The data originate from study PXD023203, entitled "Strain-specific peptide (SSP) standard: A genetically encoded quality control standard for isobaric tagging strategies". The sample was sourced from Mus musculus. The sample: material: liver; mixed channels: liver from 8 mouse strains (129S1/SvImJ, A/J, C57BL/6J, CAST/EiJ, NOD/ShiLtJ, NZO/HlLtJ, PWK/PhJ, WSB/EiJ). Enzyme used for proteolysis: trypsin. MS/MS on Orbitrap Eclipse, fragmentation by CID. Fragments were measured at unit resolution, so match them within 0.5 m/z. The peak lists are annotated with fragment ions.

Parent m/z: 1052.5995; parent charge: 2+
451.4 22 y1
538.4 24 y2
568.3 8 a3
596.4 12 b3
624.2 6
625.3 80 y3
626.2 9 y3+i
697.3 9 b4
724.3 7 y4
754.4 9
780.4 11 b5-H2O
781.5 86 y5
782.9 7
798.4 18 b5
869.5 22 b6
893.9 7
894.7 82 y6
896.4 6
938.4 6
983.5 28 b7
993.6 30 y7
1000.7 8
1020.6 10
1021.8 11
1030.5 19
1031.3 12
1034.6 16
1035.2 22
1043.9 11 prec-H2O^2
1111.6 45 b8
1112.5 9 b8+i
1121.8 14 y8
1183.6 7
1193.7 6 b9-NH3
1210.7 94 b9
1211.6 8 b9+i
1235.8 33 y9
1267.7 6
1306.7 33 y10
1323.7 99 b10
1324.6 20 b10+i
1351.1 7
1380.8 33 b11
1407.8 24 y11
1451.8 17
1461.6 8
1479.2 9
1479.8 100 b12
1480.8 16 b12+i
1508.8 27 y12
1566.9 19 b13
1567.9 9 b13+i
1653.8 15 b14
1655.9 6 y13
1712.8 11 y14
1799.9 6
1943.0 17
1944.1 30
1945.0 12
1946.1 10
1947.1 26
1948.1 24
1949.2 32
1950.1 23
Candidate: (tmtpro)-SGFTTANQVLGVSSK(tmtpro) (99%)
Theoretical neutral mass: 2103.1821 Da | Explained intensity: 74% | Backbone bonds with an ion: 14 of 14 | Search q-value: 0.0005 | Protein match: Microsomal triglyceride transfer protein large subunit (Mttp, O08601) | Location: 199-213 | Taxon: Mus musculus | Measured neutral mass: 2103.184 Da | Residues the ladder does not order: none